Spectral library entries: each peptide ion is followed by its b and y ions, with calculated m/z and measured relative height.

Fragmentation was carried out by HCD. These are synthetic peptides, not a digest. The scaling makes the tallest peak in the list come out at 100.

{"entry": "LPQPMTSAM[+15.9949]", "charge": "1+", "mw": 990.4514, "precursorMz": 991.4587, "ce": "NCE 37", "m_z": [166.053,211.144,237.090,324.122,339.203,425.170,436.255,556.211,567.296,653.263,878.375], "intensity": [100,54,69,34,69,35,27,12,12,79,8], "assignment": ["y1","b2","y2","y3","b3","y4","b4","y5","b5","y6","y8"]}

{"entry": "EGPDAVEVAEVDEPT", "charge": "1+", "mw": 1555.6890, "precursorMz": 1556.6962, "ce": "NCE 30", "m_z": [217.118,284.124,399.151,470.188,569.257,698.299,797.368,868.405,997.447,1096.516,1211.543,1340.585], "intensity": [24,34,16,45,98,100,93,71,62,18,13,8], "assignment": ["y2","b3","b4","b5","b6","b7","b8","b9","b10","b11","b12","b13"]}

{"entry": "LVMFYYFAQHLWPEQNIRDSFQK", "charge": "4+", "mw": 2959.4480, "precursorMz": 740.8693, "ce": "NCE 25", "m_z": [147.113,213.160,344.200,454.565,491.269,568.296,599.973,666.338,681.344,715.361,769.715,774.384,824.069,830.926,873.092,899.455,916.772,949.795,999.003,1072.537,1154.069,1235.601], "intensity": [2,41,8,1,3,1,1,3,14,12,20,6,37,4,41,3,100,8,5,3,3,2], "assignment": ["y1","b2","b3","y11(3+)","b4","y9(2+)","y14(3+)","y16(3+)","y11(2+)","y17(3+)","y18(3+)","y12(2+)","y19(3+)","y13(2+)","y20(3+)","y14(2+)","y21(3+)","y22(3+)","y16(2+)","y17(2+)","y18(2+)","y19(2+)"]}

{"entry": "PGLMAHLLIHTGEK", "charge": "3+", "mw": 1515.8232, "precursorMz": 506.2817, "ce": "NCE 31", "m_z": [147.113,155.081,268.166,276.155,286.145,304.155,333.177,342.687,360.697,399.206,417.239,434.225,455.771,470.243,473.781,524.301,542.310,559.819,571.283,592.834,607.302,621.345,625.340,681.882,684.367,685.866,710.392,720.386,797.452,833.470,910.536,946.554,1047.595,1118.632], "intensity": [21,24,16,1,5,59,9,5,33,6,13,26,6,22,1,26,5,15,29,5,41,2,28,23,69,9,100,13,51,10,31,6,8,5], "assignment": ["y1","b2","b3","y2","y5(2+)","b6(2+)","y3","y6(2+)","b7(2+)","b4","b8(2+)","y4","y8(2+)","b5","b9(2+)","y9(2+)","b10(2+)","y10(2+)","y5","b11(2+)","b6","b12(2+)","y11(2+)","y12(2+)","y6","b13(2+)","y13(2+)","b7","y7","b8","y8","b9","y9","y10"]}